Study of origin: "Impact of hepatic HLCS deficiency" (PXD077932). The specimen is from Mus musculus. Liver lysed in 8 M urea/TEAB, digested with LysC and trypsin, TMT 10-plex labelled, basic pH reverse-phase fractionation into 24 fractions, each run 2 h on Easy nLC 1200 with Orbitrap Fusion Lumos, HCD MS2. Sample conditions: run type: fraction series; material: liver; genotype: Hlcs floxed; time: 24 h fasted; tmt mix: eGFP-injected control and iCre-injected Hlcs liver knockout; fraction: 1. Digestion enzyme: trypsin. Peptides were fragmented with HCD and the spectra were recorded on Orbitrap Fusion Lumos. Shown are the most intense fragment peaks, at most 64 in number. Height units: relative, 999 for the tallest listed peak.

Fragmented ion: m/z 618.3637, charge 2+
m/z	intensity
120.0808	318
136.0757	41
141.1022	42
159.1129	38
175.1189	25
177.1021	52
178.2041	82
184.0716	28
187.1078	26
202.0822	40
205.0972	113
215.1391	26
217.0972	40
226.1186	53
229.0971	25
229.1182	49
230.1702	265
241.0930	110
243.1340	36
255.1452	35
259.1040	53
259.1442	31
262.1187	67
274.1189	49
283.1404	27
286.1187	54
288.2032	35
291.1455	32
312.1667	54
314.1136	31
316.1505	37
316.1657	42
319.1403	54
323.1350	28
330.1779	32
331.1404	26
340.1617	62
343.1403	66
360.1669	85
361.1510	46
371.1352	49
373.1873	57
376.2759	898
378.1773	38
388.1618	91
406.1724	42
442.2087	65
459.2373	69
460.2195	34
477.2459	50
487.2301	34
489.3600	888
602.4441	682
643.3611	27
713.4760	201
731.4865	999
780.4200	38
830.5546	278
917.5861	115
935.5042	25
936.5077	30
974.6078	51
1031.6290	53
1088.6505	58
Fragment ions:
376.28 → y1 +K(+229.16)
489.36 → y2 +L
602.44 → y3 +L
731.49 → y4 +E
830.55 → y5 +V
917.59 → y6 +S
974.61 → y7 +G
1031.63 → y8 +G
1088.65 → y9 +G
205.10 → b2 +FG
262.12 → b3 +G
319.14 → b4 +G
406.17 → b5 +S
713.48 → y4-H2O
388.16 → b5-H2O
487.23 → b6-H2O
177.10 → a2
291.15 → a4
378.18 → a5
159.11 → internal-SV-CO
184.07 → internal-GGS-H2O
187.11 → internal-SV
202.08 → internal-GGS
215.14 → internal-EL-CO
229.12 → internal-VE
243.13 → internal-EL
259.10 → internal-GGGS
316.15 → internal-SVE
120.08 → imm(F)
230.17 → whole tag
Putative IDs: {"FGGGSVELLK(+229.16)": "almost certain"}
Elemental formula: C54[13C]4H95N12[15N]O16; Precursor error: +0.3 ppm; Bonds covered: 9 of 9; Protein: Trifunctional enzyme subunit alpha, mitochondrial (Hadha, Q8BMS1); Protein positions: 611-620; Species: Mus musculus